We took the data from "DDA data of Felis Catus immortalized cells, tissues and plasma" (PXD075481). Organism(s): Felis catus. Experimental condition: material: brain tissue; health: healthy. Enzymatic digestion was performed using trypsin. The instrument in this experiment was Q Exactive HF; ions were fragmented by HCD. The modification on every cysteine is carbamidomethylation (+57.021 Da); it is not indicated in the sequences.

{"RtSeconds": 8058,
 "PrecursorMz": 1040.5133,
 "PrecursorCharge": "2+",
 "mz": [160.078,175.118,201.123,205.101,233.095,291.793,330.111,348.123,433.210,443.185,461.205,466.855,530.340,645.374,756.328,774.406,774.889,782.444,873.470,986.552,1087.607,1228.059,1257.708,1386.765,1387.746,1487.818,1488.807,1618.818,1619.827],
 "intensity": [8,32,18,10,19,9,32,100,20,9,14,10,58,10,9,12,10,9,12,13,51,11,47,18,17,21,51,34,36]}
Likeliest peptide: MTDIMTEGITIVEDINKR at M+1 - tentative
Neutral mass: 2079.012 Da (M+1 peak)
Ion assignments: 175.12 = y(1), 205.10 = a(2), 233.10 = b(2), 330.11 = b(3)-H2O, 348.12 = b(3), 433.21 = a(4), 461.21 = b(4), 530.34 = y(4), 645.37 = y(5), 774.41 = y(6), 873.47 = y(7), 986.55 = y(8), 1087.61 = y(9), 1257.71 = y(11), 1386.77 = y(12), 1487.82 = y(13), 1618.82 = y(14), 1619.83 = y(14) 13C